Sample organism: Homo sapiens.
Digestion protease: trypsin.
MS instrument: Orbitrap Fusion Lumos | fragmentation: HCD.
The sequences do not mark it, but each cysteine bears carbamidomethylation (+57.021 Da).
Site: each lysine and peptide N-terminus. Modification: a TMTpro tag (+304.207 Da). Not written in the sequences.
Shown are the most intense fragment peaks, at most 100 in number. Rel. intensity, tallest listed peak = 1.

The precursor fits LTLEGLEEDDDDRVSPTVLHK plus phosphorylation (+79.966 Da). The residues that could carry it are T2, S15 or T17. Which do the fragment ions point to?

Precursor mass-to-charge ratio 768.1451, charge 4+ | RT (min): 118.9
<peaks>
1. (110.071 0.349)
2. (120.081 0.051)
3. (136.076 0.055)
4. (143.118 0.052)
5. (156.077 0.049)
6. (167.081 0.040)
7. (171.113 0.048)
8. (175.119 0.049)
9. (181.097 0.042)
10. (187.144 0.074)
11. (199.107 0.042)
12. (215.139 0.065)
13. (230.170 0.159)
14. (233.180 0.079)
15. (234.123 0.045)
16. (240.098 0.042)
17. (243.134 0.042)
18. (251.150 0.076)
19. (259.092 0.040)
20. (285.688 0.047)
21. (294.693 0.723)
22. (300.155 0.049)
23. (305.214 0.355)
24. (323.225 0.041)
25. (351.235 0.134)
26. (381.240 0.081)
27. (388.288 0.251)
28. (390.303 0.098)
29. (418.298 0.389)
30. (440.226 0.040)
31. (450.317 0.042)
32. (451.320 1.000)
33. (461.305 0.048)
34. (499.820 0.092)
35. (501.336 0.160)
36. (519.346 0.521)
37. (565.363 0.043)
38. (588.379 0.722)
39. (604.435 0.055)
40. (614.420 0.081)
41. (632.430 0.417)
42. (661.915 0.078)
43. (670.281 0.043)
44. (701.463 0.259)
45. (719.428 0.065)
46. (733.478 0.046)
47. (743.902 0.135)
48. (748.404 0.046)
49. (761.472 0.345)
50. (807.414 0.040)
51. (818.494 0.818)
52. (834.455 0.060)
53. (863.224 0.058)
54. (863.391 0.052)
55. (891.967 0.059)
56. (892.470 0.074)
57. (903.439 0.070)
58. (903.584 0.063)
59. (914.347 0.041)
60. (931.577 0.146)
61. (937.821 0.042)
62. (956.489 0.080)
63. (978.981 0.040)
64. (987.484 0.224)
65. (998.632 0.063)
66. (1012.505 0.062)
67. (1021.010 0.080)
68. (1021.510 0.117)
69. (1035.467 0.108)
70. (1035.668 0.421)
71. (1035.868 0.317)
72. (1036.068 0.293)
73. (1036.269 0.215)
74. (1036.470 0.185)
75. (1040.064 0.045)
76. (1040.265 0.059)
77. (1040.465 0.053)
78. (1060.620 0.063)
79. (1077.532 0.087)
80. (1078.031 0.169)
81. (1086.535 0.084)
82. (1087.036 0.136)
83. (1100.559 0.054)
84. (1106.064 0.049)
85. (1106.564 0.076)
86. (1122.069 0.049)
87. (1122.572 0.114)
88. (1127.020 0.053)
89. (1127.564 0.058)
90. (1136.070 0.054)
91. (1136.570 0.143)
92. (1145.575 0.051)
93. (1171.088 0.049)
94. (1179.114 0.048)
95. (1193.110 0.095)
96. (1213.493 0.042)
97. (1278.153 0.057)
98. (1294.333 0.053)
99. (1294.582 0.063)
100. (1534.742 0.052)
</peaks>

ion(s): y6^2+ at 499.820, y6 at 998.632 and b15^2+ at 1036.470 | fits: S15 | does not fit: T17. What is seen for b2 at 519.346, b3 at 632.430 and b5 at 818.494 fits S15 and does not fit T2. The site is S15, that is, LTLEGLEEDDDDRVS(ph)PTVLHK.

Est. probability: 99%
Explained peaks:
y1: 451.320
y2: 588.379
y2^2+: 294.693
y3: 701.463
y3^2+: 351.235
y6: 998.632
y6^2+: 499.820
b1: 418.298
b2: 519.346
b3: 632.430
b4: 761.472
b5: 818.494
b6: 931.577
b7: 1060.620
b11: 1534.742
b13^2+: 903.439
b15^2+: 1036.470
y9-H3PO4^2+: 661.915
y10-H3PO4^2+: 719.428
y12-H3PO4^2+: 834.455
y13-H3PO4^2+: 891.967
y14-H3PO4^2+: 956.489
y15-H3PO4^2+: 1021.010
y17-H3PO4^2+: 1106.064
b2-H2O: 501.336
b3-H2O: 614.420
b15-H3PO4^2+: 987.484
b17-H3PO4^2+: 1086.535
b17-NH3^2+: 1127.020
b18-H3PO4^2+: 1136.070
a1: 390.303
a3: 604.435
a4: 733.478
a6: 903.584
internal-GL-CO: 143.118
internal-GL: 171.113
internal-PT-H2O: 181.097
internal-TL-CO: 187.144
internal-PT: 199.107
internal-TL: 215.139
internal-LE: 243.134
internal-LH: 251.150
internal-EE: 259.092
internal-LEG: 300.155
imm H: 110.071
tag ion: 305.214
y13-H3PO4^2+ isotope: 892.470
y15-H3PO4^2+ isotope: 1021.510
b17-H3PO4^2+ isotope: 1087.036
y17-H3PO4^2+ isotope: 1106.564
b18-H3PO4^2+ isotope: 1136.570